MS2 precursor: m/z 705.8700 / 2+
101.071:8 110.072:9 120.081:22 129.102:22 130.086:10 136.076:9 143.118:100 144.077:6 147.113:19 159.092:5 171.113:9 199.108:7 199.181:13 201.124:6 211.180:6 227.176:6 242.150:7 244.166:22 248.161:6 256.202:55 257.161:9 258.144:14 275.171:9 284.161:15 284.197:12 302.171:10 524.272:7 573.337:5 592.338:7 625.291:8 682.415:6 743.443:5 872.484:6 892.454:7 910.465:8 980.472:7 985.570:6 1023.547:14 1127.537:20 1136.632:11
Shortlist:
#1 [Carbamidomethyl]-IIFNLNDFETK (0.85)
Modifications: carbamidomethylation on the N-terminus | Mass error: +4.5 ppm | Matched intensity: 54% | Bond coverage: 6 of 10 | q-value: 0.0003 | Protein match: Integrin alpha-2 (Itga2, Q62469) | Residues: 219-229 | Organism: Mus musculus | Measured neutral mass: 1409.725 Da | Residues whose order the peaks leave open: N4-D7, F8-E9
Fragment annotation: 147.113 -> y1 | 248.161 -> y2 | 524.272 -> y4 | 980.472 -> y8 | 1127.537 -> y9 | 171.113 -> b1 | 284.197 -> b2 | 129.102 -> y1-18 | 130.086 -> y1-17 | 143.118 -> a1 | 256.202 -> a2 | 120.081 -> immonium F

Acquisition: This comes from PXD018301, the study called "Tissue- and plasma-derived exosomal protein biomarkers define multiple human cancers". Organisms in this study: Homo sapiens and Mus musculus. Recorded for this sample: strain: 4T1 (breast cancer cell line); material: exosomes from cell culture supernatant; extract: sequential ultracentrifugation, tryptic digest. The peptides come from proteins digested with trypsin. Note that fragmentation was by HCD.